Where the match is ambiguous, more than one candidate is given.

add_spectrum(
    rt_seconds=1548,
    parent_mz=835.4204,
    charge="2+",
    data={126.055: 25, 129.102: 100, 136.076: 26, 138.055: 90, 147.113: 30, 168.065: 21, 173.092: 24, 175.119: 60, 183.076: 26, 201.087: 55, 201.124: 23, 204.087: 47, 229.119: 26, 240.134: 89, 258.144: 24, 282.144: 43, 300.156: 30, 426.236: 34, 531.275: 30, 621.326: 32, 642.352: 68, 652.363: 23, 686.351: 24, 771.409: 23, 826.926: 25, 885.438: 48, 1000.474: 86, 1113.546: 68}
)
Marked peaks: {"internal EK-H2O": 240.134, "y(8)": 1000.474, "y(5)": 642.352, "y(9)": 1113.546, "y(1)": 175.119, "b(2)": 201.087, "y(7)": 885.438, "b(3)-H2O": 282.144, "y(10)++": 621.326, "b(3)": 300.156, "internal VE": 229.119, "b(2)-H2O": 183.076, "precursor-NH3++": 826.926, "a(2)": 173.092, "internal EK": 258.144, "b(6)-H2O": 652.363, "y(6)": 771.409, "internal VE-CO": 201.124}
Match: EAVEKLDNEPEIQR
Posterior probability: 99%
Other candidates: -
Formula: C70H116N20O27
Theoretical neutral mass: 1668.8319 Da
Precursor mass error: -3.4 ppm
Matched intensity: 64%
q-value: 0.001
Protein's organism: Mus musculus
Precursor neutral mass: 1668.826 Da

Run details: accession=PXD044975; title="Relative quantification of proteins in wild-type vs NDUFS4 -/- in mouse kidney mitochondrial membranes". Sample: Mus musculus. Sample conditions: material: kidney mitochondrial membranes; genotype: wild type; health: healthy; time: age 4-5 weeks. Protein digestion was performed with trypsin. Which instrument and fragmentation? Q Exactive HF and HCD.